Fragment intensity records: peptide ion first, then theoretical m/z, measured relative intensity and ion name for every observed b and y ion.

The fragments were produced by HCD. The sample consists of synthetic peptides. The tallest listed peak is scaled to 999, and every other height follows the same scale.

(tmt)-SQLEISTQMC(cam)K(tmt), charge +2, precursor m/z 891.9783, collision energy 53
317.202 899 b_1
376.276 110 y_1
445.261 999 b_2
536.306 60 y_2
558.345 260 b_3
667.347 10 y_3
687.387 280 b_4
800.472 20 b_5
887.504 20 b_6

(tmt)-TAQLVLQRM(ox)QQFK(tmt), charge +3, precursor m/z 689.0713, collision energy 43
331.218 340 b_1
376.276 320 y_1
402.255 380 b_2
523.344 170 y_2
530.314 999 b_3
570.359 20 b_8 2+
643.398 609 b_4
651.403 70 y_3
742.466 360 b_5
779.461 30 y_4
845.469 30 b_12 2+
855.550 100 b_6
983.609 50 b_7
1689.931 30 b_12

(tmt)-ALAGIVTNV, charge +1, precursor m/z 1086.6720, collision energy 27
232.129 10 y_2
301.207 130 b_1
333.177 30 y_3
414.291 300 b_2
432.245 20 y_4
485.328 420 b_3
542.350 330 b_4
655.434 999 b_5
673.388 20 y_7
754.502 969 b_6
786.472 40 y_8
855.550 360 b_7
969.593 210 b_8

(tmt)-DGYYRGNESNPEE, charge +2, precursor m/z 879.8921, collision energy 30
277.103 20 y_2
345.197 999 b_1
374.156 250 y_3
402.219 10 b_2
471.238 10 b_6 2+
488.199 20 y_4
528.259 20 b_7 2+
565.282 20 b_3
592.780 110 b_8 2+
636.296 30 b_9 2+
693.318 260 b_10 2+
728.345 30 b_4
741.844 50 b_11 2+
806.365 310 b_12 2+
875.338 20 y_8
884.446 20 b_5
1031.439 10 y_9
1184.553 10 b_8
1194.502 10 y_10
1385.628 70 b_10
1414.587 450 y_12

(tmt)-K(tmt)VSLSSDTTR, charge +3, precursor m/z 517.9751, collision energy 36
175.119 220 y_1
276.167 30 y_2
294.218 110 b_1 2+
343.752 90 b_2 2+
377.214 430 y_3
387.268 150 b_3 2+
443.810 120 b_4 2+
487.326 120 b_5 2+
492.241 10 y_4
530.842 80 b_6 2+
579.273 30 y_5
587.428 20 b_1
588.355 999 b_7 2+
638.879 190 b_8 2+
666.305 110 y_6
689.403 120 b_9 2+
779.389 60 y_7
866.421 120 y_8
965.490 90 y_9

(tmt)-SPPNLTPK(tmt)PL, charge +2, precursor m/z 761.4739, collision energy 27
317.202 330 b_1
554.850 10 y_8 2+
603.376 999 y_9 2+
625.351 20 b_4
647.400 410 b_8 2+
683.465 170 y_4
695.927 20 b_9 2+
738.435 40 b_5
784.513 40 y_5
839.482 90 b_6
897.597 10 y_6
1108.693 20 y_8
1205.745 110 y_9
1293.793 10 b_8

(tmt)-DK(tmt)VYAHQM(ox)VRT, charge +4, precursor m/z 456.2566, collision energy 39
120.066 20 y_1
276.167 60 y_2
345.197 120 b_1
351.731 150 b_2 2+
375.235 100 y_3
391.566 50 b_6 3+
394.198 30 y_6 2+
401.265 410 b_3 2+
434.252 80 b_7 3+
482.797 869 b_4 2+
518.316 999 b_5 2+
522.270 60 y_4
568.320 30 b_10 3+
586.845 190 b_6 2+
650.329 60 y_5
702.455 20 b_2
724.392 20 b_8 2+
1035.624 30 b_5

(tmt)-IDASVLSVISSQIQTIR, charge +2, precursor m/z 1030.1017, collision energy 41
175.119 370 y_1
288.203 100 y_2
343.254 280 b_1
389.251 50 y_3
458.281 999 b_2
517.309 70 y_4
529.318 340 b_3
616.350 649 b_4
630.393 60 y_5
715.419 450 b_5
758.452 40 y_6
828.503 250 b_6
845.484 50 y_7
915.535 270 b_7
932.516 90 y_8
1014.603 80 b_8
1045.600 90 y_9
1127.687 50 b_9
1144.668 60 y_10
1214.719 30 b_10
1231.700 120 y_11
1344.785 120 y_12
1443.853 50 y_13
1530.885 60 y_14
1601.922 130 y_15
1716.949 50 y_16

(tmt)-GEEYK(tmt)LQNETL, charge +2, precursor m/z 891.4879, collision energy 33
132.102 10 y_1
233.150 60 y_2
287.192 80 b_1
416.234 160 b_2
476.235 10 y_4
533.303 340 b_5 2+
545.277 220 b_3
589.845 300 b_6 2+
604.294 20 y_5
653.874 599 b_7 2+
708.340 110 b_4
710.895 519 b_8 2+
717.378 10 y_6
775.417 999 b_9 2+
825.941 539 b_10 2+
1065.598 70 b_5
1074.636 70 y_7
1178.682 50 b_6
1237.699 80 y_8
1306.741 40 b_7
1366.742 40 y_9
1420.784 20 b_8
1495.784 30 y_10

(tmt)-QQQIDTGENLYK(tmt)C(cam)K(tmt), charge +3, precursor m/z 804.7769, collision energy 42
358.229 999 b_1
376.276 360 y_1
447.286 50 y_3 2+
486.287 519 b_2
528.817 60 y_4 2+
536.306 440 y_2
585.359 50 y_5 2+
614.346 539 b_3
642.381 40 y_6 2+
706.902 20 y_7 2+
727.430 140 b_4
785.937 50 y_9 2+
842.457 310 b_5
843.450 110 y_10 2+
893.564 120 y_3
939.012 10 b_12 2+
943.505 50 b_6
1000.526 60 b_7
1056.628 90 y_4
1129.569 100 b_8
1169.712 20 y_5
1243.612 80 b_9
1283.755 20 y_6
1356.696 20 b_10
1469.819 10 y_8
1570.866 10 y_9